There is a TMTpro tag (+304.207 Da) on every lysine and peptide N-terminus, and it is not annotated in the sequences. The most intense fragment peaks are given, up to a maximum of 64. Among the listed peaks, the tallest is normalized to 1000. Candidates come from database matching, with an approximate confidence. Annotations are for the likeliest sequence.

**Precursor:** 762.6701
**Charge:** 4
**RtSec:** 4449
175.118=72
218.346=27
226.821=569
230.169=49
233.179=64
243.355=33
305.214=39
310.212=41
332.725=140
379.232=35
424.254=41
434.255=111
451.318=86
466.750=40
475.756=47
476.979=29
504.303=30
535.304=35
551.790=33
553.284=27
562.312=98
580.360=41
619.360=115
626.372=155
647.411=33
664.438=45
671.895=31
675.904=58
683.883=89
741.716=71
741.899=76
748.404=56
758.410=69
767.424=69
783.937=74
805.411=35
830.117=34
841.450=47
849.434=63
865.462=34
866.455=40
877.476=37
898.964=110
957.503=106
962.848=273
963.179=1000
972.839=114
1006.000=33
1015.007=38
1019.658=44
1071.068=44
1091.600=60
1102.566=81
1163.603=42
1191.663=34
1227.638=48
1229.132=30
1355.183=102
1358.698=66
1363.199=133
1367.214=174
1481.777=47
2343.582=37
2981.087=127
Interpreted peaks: 175.118 y1 +R; 664.438 y3 +GK; 332.725 y3^2; 1019.658 y6 +IIE; 626.372 y8^2 +MT; 683.883 y9^2 +D; 1481.777 y10 +D; 849.434 y12^2 +TD; 767.424 y15^3 +GKL; 434.255 b1 +E; 562.312 b2 +Q; 805.411 b4 +WG; 619.360 b5^2 +K; 675.904 b6^2 +L; 783.937 b8^2 +TD; 841.450 b9^2 +D; 898.964 b10^2 +D; 1015.007 b12^2 +MT; 647.411 y3-NH3; 1006.000 b12-H2O^2; 758.410 prec-NH3^4; 305.214 tag ion
Likeliest peptide: EQWGKLTDDDMTIIEGKR
ID confidence: secure
Mods: only the fixed ones
Molecular formula: C115[13C]21H222N28[15N]6O41S
Precursor mass error: -2.2 ppm
Share of listed intensity explained: 28%
Backbone bonds with an ion: 12 of 17
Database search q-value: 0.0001
Stretches of unproven order: T7-D8, M11-T12, I13-E15, G16-K17

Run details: The enzyme used for digestion was trypsin. Measurements were performed with Orbitrap Fusion Lumos as the instrument.